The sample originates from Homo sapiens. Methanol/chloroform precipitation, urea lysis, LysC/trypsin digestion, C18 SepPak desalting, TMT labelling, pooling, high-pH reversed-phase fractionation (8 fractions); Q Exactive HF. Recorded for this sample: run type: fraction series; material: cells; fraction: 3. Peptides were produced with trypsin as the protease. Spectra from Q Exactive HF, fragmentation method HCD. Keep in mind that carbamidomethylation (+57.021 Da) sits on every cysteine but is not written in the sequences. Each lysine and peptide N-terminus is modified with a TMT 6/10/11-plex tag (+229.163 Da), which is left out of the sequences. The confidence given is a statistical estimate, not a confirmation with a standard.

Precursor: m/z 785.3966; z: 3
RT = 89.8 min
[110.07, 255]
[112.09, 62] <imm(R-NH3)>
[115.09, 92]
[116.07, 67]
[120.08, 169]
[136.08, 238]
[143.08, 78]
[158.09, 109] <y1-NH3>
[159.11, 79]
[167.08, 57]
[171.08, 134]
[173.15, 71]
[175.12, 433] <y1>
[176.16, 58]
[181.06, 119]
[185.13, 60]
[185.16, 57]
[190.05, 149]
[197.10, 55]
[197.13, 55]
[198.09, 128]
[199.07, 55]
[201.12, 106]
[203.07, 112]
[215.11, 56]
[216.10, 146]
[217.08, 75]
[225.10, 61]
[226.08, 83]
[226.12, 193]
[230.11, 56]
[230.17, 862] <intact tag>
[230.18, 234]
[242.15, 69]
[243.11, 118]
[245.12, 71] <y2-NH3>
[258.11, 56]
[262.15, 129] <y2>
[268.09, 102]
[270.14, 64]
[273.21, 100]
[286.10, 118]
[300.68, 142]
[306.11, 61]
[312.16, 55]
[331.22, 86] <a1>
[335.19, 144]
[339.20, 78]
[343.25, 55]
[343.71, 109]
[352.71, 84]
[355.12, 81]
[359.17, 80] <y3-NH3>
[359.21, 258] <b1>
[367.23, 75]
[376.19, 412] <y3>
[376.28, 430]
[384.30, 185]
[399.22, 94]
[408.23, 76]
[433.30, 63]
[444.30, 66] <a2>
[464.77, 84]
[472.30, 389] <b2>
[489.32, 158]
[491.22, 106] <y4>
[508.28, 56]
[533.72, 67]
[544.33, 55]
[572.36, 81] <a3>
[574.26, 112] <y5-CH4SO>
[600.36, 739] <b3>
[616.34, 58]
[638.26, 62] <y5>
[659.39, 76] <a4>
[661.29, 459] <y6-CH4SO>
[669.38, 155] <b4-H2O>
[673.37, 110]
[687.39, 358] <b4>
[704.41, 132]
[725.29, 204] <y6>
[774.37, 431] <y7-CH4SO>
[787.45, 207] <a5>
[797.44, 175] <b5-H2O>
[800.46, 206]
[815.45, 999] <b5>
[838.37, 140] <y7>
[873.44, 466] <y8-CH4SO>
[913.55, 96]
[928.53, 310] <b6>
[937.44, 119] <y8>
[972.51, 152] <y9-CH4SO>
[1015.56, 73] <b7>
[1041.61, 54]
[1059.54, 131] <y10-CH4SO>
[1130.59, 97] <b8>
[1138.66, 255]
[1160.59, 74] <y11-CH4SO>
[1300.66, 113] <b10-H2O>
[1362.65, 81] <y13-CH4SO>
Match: ELQSQISDTSVVLSM[+15.9949]DNSR, 99%
Modified residues: oxidation on M15
Precursor error: +1.9 ppm
Share of listed intensity explained: 57%
Backbone bonds with an ion: 16 of 18
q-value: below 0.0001
Neutral mass: 2353.168 Da
Residues the ladder does not order: T9-V11